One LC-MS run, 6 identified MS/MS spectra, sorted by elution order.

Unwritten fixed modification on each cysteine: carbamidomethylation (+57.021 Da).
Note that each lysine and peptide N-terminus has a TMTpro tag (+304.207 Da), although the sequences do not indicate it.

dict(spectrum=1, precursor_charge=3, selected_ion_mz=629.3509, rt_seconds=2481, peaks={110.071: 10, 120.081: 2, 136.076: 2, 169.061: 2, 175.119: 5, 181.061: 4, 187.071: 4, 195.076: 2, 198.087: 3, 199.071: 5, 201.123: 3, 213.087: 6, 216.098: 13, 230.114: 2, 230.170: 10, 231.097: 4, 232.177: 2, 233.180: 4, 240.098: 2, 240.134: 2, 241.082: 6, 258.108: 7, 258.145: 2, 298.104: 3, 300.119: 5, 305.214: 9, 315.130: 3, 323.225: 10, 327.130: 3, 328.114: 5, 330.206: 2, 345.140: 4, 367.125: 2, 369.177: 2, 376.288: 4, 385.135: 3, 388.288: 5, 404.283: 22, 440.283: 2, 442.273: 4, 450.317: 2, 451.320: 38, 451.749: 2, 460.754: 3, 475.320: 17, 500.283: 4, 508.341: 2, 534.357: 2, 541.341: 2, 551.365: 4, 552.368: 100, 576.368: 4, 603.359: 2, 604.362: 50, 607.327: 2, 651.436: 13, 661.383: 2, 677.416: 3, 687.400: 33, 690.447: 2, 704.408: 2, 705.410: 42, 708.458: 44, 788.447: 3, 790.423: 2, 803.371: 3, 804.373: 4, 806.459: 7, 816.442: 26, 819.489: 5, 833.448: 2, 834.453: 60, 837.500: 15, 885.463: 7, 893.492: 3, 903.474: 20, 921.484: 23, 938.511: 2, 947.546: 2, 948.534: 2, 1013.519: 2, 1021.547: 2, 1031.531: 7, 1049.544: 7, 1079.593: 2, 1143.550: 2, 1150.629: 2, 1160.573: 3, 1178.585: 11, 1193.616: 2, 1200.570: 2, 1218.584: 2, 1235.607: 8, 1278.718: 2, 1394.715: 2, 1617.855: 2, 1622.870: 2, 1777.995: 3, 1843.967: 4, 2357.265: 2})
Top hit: VAETESQEGVTK - high, 99%
Ion assignments:
  552.368 y2
  834.453 b5
  604.362 b3
  708.458 y4
  705.410 b4
  451.320 y1
  687.400 b4-H2O
  816.442 b5-H2O
  921.484 b6
  404.283 b1
  903.474 b6-H2O
  475.320 b2
  837.500 y5
  216.098 int(SQ)
  651.436 y3
  1178.585 b8
  305.214 whole tag
  1235.607 b9
  1049.544 b7
  1031.531 b7-H2O
  806.459 a5
  258.108 int(QE)
  213.087 int(ET-H2O)
  819.489 y5-H2O
  231.097 int(ET)
  345.140 int(ESQ)
  187.071 int(EG)
  376.288 a1
  576.368 a3
  315.130 int(QEG)
  1160.573 b8-H2O
  677.416 a4
  893.492 a6
  327.130 int(ESQ-H2O)
  198.087 int(SQ-H2O)
  201.123 int(VT)
  534.357 y2-H2O
  947.546 y6-H2O
  690.447 y4-H2O
  1021.547 a7
  258.145 int(GVT)
  240.134 int(GVT-H2O)
  230.114 int(QE-CO)
  1218.584 b9-NH3
  240.098 int(QE-H2O)
  948.534 y6-NH3
  169.061 int(EG-H2O)

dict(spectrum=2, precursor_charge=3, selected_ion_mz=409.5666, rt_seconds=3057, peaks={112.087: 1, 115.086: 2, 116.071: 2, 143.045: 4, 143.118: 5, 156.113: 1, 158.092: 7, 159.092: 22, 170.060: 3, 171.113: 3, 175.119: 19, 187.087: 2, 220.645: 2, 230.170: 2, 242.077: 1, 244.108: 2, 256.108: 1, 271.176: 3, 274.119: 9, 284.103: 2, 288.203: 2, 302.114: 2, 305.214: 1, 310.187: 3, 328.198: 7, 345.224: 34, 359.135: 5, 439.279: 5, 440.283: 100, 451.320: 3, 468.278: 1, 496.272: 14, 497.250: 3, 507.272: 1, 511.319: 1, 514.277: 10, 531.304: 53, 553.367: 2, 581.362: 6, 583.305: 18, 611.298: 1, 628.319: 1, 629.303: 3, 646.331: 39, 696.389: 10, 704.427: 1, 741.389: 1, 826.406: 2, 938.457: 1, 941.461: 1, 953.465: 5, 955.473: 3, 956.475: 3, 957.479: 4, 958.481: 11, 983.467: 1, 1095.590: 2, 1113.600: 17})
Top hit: LYDWGLR - high, 98%
Ion assignments:
  531.304 y4
  646.331 y5
  345.224 y3
  159.092 imm W
  175.119 y1
  514.277 y4-NH3
  696.389 b3
  274.119 int(DW-CO)
  328.198 y3-NH3
  158.092 y1-NH3
  581.362 b2
  143.118 int(GL-CO)
  359.135 int(DWG)
  271.176 y2-NH3
  629.303 y5-NH3
  171.113 int(GL)
  244.108 int(WG)
  302.114 int(DW)
  288.203 y2
  553.367 a2
  305.214 whole tag
  628.319 y5-H2O
  112.087 imm R-NH3

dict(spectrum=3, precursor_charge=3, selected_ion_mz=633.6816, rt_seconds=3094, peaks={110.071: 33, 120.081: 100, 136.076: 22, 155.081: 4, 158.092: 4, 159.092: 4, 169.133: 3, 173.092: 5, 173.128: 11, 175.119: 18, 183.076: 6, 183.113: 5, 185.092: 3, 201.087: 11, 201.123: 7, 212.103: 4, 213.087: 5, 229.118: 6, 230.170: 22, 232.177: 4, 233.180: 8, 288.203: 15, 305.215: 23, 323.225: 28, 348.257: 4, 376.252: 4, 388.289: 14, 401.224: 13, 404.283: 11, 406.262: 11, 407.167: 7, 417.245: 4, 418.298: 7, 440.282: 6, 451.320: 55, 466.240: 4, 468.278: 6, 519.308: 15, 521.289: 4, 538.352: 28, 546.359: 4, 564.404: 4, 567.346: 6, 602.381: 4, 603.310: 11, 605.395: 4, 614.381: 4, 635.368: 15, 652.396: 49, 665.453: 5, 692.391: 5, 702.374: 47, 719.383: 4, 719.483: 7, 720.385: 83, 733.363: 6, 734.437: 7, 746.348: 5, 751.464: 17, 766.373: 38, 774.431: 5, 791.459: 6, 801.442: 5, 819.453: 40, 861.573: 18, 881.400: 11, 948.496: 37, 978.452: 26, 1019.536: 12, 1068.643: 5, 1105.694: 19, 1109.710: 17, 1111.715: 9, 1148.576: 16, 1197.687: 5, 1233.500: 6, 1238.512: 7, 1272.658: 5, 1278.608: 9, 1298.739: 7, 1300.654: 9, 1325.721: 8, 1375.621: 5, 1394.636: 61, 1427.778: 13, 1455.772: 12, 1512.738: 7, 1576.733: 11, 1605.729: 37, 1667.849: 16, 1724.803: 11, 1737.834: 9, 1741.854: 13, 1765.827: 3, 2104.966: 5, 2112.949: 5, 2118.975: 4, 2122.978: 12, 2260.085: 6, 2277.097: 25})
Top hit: VDNSVEAEVNSK - high, 99%
Ion assignments:
  720.385 b4
  451.320 y1
  652.396 y3
  702.374 b4-H2O
  819.453 b5
  948.496 b6
  538.352 y2
  305.215 whole tag
  751.464 y4
  1148.576 b8
  635.368 y3-NH3
  519.308 b2
  1019.536 b7
  404.283 b1
  734.437 y4-NH3
  791.459 a5
  801.442 b5-H2O
  692.391 a4

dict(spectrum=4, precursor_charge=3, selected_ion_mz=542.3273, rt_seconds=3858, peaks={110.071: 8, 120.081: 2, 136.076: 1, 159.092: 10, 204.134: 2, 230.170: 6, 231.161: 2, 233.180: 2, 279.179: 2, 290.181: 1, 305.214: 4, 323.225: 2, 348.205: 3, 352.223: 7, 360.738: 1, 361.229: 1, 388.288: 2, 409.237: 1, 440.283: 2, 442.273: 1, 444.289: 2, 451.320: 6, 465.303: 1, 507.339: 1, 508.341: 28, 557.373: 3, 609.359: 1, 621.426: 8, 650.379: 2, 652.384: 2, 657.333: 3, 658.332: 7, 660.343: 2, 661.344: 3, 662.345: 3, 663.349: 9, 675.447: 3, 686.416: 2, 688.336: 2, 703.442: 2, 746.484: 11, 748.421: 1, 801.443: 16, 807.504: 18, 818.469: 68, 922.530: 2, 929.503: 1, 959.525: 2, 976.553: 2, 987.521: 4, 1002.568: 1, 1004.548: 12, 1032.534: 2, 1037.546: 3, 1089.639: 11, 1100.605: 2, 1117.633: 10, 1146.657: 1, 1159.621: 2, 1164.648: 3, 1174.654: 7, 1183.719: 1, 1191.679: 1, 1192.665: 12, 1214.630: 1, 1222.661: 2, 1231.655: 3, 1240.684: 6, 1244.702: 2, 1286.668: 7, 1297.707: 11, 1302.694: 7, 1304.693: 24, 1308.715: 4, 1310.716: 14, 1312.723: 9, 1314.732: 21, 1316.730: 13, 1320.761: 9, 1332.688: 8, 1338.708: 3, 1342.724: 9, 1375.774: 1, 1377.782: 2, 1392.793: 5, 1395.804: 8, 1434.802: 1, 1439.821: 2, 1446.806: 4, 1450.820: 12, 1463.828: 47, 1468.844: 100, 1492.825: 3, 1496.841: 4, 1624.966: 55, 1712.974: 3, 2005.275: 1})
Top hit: RLEDWLGK - high, 99%
Ion assignments:
  818.469 b4
  1624.966 p
  508.341 y2
  807.504 y4
  801.443 b4-NH3
  1004.548 b5
  1089.639 a6
  1117.633 b6
  159.092 imm W
  621.426 y3
  352.223 b3++
  1174.654 b7
  451.320 y1
  305.214 whole tag
  987.521 b5-NH3
  557.373 b2-NH3
  675.447 a3
  1164.648 y7
  686.416 b3-NH3
  922.530 y5
  976.553 a5
  231.161 b1++
  703.442 b3
  1100.605 b6-NH3
  1146.657 y7-H2O

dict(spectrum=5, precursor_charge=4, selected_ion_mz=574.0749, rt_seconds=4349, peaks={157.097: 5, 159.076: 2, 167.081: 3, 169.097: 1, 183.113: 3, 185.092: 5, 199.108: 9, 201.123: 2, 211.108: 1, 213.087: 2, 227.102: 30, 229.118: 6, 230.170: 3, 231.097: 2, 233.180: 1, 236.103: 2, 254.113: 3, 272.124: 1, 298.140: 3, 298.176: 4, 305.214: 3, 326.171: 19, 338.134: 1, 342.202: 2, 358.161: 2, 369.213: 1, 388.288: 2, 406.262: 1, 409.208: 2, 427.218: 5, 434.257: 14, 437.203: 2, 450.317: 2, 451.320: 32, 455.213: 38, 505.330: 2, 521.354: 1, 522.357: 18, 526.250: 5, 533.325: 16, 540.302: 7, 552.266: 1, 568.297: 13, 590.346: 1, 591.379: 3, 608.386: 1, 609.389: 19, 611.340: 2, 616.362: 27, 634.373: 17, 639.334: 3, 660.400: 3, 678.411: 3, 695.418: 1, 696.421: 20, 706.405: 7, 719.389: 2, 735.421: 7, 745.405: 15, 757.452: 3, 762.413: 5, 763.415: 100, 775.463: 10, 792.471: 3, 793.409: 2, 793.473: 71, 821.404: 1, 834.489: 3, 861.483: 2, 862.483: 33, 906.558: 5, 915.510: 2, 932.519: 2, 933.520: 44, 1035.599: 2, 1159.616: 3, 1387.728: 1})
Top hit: EVTEVAPEVEIPSSAK - high, 99%
Ion assignments:
  763.415 b4
  793.473 y5
  933.520 b6
  455.213 int(PEVE)
  862.483 b5
  451.320 y1
  227.102 int(PE)
  616.362 b3-H2O
  696.421 y4
  326.171 int(PEV)
  609.389 y3
  522.357 y2
  634.373 b3
  533.325 b2
  745.405 b4-H2O
  434.257 b1
  568.297 int(PEVEI)
  775.463 y5-H2O
  199.108 int(PE-CO)
  735.421 a4
  229.118 int(EV)
  427.218 int(EIPS)
  157.097 int(PS-CO)
  185.092 int(PS)
  906.558 y6
  298.176 int(IPS)
  834.489 a5
  1159.616 b8
  298.140 int(APE)
  254.113 int(PSS-H2O)
  305.214 whole tag
  678.411 y4-H2O
  591.379 y3-H2O
  183.113 int(VT-H2O)
  167.081 int(PS-H2O)
  201.123 int(VT)
  915.510 b6-H2O
  213.087 int(TE-H2O)
  358.161 int(EVE)
  505.330 a2
  342.202 int(VEI)
  231.097 int(TE)
  1035.599 y7
  159.076 int(SA)
  211.108 int(EV-H2O)
  169.097 int(AP)
  1387.728 b10
  272.124 int(PSS)
  406.262 a1

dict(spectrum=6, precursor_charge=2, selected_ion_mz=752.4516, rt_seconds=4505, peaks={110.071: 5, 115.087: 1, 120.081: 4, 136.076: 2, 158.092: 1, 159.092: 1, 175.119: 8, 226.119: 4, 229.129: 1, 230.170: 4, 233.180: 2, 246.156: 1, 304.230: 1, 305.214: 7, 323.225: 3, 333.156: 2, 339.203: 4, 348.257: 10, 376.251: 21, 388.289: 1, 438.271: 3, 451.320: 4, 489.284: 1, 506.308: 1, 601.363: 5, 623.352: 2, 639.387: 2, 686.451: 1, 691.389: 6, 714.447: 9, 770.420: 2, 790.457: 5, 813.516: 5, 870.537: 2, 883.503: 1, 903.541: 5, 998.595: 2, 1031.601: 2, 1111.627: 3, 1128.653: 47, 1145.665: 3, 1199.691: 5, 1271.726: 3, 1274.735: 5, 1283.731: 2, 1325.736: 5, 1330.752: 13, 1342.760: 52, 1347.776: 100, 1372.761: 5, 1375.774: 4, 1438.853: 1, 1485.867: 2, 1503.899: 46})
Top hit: APQLVGQFIAR - high, 99%
Ion assignments:
  1128.653 y10
  1503.899 p
  376.251 b1
  348.257 a1
  714.447 b4
  175.119 y1
  305.214 whole tag
  691.389 y6
  813.516 b5
  601.363 b3
  903.541 y8
  790.457 y7
  120.081 imm F
  339.203 int(PQL)
  1111.627 y10-NH3
  438.271 int(PQLV)
  1145.665 b8
  998.595 b7
  1031.601 y9
  623.352 int(PQLVGQ)
  870.537 b6
  333.156 int(GQF)
  229.129 y2-NH3
  158.092 y1-NH3
  246.156 y2
  506.308 y4
  489.284 y4-NH3
  686.451 a4

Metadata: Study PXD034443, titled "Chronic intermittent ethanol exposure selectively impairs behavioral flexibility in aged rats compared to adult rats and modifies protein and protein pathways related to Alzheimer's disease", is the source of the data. Species sampled: Rattus norvegicus. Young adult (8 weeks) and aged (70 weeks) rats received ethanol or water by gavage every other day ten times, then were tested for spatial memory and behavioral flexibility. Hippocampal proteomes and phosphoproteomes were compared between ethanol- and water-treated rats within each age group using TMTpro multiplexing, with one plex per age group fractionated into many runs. Conditions of this sample: material: hippocampus; time: young adult (8 weeks old at start); tmt mix: ethanol gavage and water gavage rats; fraction: 15. The peptides result from digestion with trypsin. MS instrument: Q Exactive HF.